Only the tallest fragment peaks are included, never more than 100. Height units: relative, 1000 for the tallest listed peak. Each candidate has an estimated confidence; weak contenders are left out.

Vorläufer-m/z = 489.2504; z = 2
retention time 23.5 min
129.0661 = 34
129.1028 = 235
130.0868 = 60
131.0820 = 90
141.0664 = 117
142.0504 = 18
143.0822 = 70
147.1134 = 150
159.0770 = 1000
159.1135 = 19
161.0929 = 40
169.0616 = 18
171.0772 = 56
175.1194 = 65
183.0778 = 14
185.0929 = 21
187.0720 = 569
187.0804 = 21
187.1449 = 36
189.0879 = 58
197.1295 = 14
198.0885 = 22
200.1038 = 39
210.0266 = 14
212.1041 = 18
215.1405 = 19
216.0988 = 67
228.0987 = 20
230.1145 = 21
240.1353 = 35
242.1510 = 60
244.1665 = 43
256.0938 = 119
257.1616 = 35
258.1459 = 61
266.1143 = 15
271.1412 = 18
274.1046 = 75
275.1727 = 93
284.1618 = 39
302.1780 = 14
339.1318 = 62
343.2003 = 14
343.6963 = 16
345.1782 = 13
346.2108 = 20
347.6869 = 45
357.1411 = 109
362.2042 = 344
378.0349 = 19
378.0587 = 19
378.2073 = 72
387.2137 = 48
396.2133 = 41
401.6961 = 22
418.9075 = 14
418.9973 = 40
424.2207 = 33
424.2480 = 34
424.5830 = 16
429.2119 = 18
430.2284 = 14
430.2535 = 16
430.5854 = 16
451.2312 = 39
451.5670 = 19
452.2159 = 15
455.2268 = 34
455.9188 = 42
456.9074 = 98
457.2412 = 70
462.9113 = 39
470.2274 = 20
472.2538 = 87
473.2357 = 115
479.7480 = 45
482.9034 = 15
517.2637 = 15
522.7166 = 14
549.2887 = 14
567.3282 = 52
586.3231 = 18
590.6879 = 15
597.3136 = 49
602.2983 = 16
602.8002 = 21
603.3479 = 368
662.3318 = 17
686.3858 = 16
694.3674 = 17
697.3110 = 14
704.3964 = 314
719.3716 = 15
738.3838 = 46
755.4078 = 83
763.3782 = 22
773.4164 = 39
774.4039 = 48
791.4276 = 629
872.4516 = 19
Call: DASTLQSQK (confidence 99%)
PTMs: none
Mass error: +3.8 ppm
Matched intensity: 72%
Bonds covered: 6 of 8
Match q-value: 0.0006
Taxon: Homo sapiens
Assignments: a2 (159.0770); y7 (791.4276); b2 (187.0720); y5 (603.3479); y3 (362.2042); y6 (704.3964); y1-H2O (129.1028); y1 (147.1134); b3-H2O (256.0938); y4-NH3 (473.2357); b4-H2O (357.1411); y2 (275.1727); y4-H2O (472.2538); b3 (274.1046); LQSQ internal (457.2412); QS internal (216.0988); y2-NH3 (258.1459); LQ internal (242.1510); y1-NH3 (130.0868); ST internal (189.0879); ST-H2O internal (171.0772); y7-NH3 (774.4039); y7-H2O^2 (387.2137); ST-CO internal (161.0929); y7-H2O (773.4164); TL-CO internal (187.1449); y2-H2O (257.1616); QS-H2O internal (198.0885); b5-H2O (470.2274); TL internal (215.1405); y5-NH3 (586.3231); b2-H2O (169.0616); y6-H2O (686.3858); y6-H2O^2 (343.6963); STLQ internal (430.2284); y5^2 (302.1780); TLQ internal (343.2003); TL-H2O internal (197.1295); y3-NH3 (345.1782)

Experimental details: The specimen is from Homo sapiens. Experimental condition: strain: A375 melanoma cell line; material: cells; extract: streptavidin enrichment of biotinylated proteins. Digestion was done with trypsin. These are HCD spectra acquired on Q Exactive.